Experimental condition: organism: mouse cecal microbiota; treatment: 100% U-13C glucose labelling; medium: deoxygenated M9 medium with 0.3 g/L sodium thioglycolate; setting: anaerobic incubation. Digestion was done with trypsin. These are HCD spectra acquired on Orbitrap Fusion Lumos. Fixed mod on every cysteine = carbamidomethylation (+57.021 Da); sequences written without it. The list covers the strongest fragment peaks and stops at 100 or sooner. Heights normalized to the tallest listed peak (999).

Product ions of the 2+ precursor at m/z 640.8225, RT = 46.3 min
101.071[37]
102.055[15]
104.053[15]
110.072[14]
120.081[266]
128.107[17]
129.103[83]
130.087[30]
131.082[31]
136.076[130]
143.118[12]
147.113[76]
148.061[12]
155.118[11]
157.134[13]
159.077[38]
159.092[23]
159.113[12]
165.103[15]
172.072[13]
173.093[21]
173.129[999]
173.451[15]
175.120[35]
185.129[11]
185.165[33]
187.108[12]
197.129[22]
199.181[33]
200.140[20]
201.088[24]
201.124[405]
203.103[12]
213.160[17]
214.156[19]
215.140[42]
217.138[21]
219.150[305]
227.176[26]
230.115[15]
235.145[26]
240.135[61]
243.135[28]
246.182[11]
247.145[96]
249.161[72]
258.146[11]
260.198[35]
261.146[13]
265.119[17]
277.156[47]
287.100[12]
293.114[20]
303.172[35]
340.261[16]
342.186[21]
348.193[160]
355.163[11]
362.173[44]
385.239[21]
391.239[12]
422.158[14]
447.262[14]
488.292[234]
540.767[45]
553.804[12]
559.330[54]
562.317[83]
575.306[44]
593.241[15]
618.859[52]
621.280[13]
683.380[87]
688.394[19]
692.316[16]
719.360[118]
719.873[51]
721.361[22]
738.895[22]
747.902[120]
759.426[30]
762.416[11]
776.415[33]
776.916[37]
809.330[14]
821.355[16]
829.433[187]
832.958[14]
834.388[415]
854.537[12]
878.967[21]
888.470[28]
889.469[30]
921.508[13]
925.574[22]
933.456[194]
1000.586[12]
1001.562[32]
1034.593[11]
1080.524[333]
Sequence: TVFVDCAPMLK - 99%
Modified residues: only the fixed ones | Chemical formula: C57H93N13O16S2 | Precursor error: -0.0 ppm | Intensity explained: 64%
Labelled peaks: 173.129 -> a2, 834.388 -> y7, 201.124 -> b2, 1080.524 -> y9, 219.150 -> VF-CO internal, 120.081 -> imm(F), 488.292 -> y4, 933.456 -> y8, 348.193 -> b3, 719.360 -> y6, 247.145 -> VF internal, 129.103 -> y1-H2O, 147.113 -> y1, 559.330 -> y5, 540.767 -> y9++, 362.173 -> FVD internal, 260.198 -> y2, 130.087 -> y1-NH3, 342.186 -> PML internal, 104.053 -> imm(M), 447.262 -> b4, 391.239 -> y3